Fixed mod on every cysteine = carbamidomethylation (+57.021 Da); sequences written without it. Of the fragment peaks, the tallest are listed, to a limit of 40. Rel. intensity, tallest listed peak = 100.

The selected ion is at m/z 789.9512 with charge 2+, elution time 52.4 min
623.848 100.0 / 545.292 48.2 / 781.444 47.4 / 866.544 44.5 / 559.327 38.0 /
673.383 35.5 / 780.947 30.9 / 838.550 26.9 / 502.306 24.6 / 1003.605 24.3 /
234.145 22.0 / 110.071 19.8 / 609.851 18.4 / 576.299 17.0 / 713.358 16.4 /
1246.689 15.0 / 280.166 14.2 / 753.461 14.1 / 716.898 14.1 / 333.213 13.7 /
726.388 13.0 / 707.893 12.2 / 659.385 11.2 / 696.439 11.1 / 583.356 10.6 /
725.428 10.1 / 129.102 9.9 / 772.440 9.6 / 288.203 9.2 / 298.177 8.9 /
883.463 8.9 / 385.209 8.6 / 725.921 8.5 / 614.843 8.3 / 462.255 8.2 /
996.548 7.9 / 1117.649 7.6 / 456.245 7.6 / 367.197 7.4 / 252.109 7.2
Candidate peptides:
1. ERLAILGIHNEVSK	0.98
Chemical formula: C69H119N21O21
Calculated monoisotopic mass: 1577.8889 Da
Mass error: -0.7 ppm
Matched intensity: 79%
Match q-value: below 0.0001
Source protein: Alpha-actinin-1 (Actn1, Q7TPR4)
Position in protein: 564-577
Organism: Mus musculus
Peak annotations: {"234.145": "y2", "333.213": "y3", "462.255": "y4", "576.299": "y5", "713.358": "y6", "883.463": "y8", "996.548": "y9", "725.428": "y13^2", "583.356": "b5", "696.439": "b6", "753.461": "b7", "866.544": "b8", "1003.605": "b9", "502.306": "b9^2", "1117.649": "b10", "559.327": "b10^2", "1246.689": "b11", "623.848": "b11^2", "673.383": "b12^2", "716.898": "b13^2", "129.102": "y1-H2O", "614.843": "b11-H2O^2", "707.893": "b13-H2O^2", "838.550": "a8", "780.947": "parent-H2O^2", "781.444": "parent-NH3^2", "252.109": "internal HN", "110.071": "imm. H"}

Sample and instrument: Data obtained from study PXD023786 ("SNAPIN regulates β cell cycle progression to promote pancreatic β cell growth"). The material is from Mus musculus. Conditions of this sample: strain: Min6; material: pancreatic beta cell line cells; treatment: anti-Flag pull-down; extract: Flag immunoprecipitation eluate. Proteolysis was carried out with trypsin. Acquired on Orbitrap Fusion Lumos with HCD.